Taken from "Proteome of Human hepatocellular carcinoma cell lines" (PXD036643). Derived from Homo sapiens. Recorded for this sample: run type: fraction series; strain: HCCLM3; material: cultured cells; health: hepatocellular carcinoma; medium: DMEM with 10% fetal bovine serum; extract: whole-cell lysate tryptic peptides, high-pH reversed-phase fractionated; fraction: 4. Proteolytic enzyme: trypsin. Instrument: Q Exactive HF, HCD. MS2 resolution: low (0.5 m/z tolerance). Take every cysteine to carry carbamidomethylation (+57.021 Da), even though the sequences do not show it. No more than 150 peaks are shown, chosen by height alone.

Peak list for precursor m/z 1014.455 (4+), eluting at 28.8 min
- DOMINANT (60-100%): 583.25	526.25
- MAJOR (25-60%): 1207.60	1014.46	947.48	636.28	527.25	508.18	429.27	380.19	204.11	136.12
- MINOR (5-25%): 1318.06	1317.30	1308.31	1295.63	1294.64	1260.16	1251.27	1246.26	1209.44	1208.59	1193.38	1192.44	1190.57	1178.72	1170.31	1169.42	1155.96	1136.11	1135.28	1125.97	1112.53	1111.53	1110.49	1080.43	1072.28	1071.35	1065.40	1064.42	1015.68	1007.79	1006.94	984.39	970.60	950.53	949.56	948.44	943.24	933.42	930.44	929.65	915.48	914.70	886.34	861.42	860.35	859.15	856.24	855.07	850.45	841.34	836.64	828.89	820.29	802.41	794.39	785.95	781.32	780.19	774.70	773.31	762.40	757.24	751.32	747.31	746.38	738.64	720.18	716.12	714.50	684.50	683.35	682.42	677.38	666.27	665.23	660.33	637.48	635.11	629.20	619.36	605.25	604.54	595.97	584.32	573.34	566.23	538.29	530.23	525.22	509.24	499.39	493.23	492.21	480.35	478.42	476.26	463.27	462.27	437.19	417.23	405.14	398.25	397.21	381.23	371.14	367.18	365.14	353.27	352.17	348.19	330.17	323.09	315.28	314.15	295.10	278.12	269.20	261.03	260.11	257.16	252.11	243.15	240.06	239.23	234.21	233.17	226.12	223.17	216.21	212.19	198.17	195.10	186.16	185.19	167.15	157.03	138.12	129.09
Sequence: HGGQQKPSYGSGYQSHQGQQQSYNQSPYSNYGPPQGK
Confidence in the match: 0.99
Mods: none
Elemental formula: C174H248N54O60
Calculated monoisotopic mass: 4053.8015 Da
Matched intensity: 47%
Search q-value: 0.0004
Specificity: one end was not made by the enzyme
Residues the ladder does not order: H1-G2, P7-S8, Y9-G18, S22-Q25, P34-Q35, G36-K37
Fragment matches: y2 (204.11) | y4 (429.27) | y5 (526.25) | y6 (583.25) | y7 (746.38) | y8 (860.35) | y9 (947.48) | y10 (1110.49) | y11 (1207.60) | y12 (1294.64) | b2 (195.10) | b3 (252.11) | b4 (380.19) | b5 (508.18) | b6 (636.28) | b8 (820.29) | b18 3+ (629.20) | b19 2+ (1006.94) | b21 2+ (1135.28) | y1-H2O (129.09) | y3-H2O (314.15) | y6-NH3 (566.23) | y11-NH3 (1190.57) | b8-H2O (802.41) | b21-H2O 2+ (1125.97) | a4 (352.17) | b16 2+ or y15 2+ (850.45) | Y immonium (136.12) | b4 isotope (381.23) | y5 isotope (527.25) | y6 isotope (584.32) | b6 isotope (637.48) | y7 isotope (747.31) | y8 isotope (861.42) | y9 isotope (948.44) | y10 isotope (1111.53) | y11 isotope (1208.59) | y12 isotope (1295.63)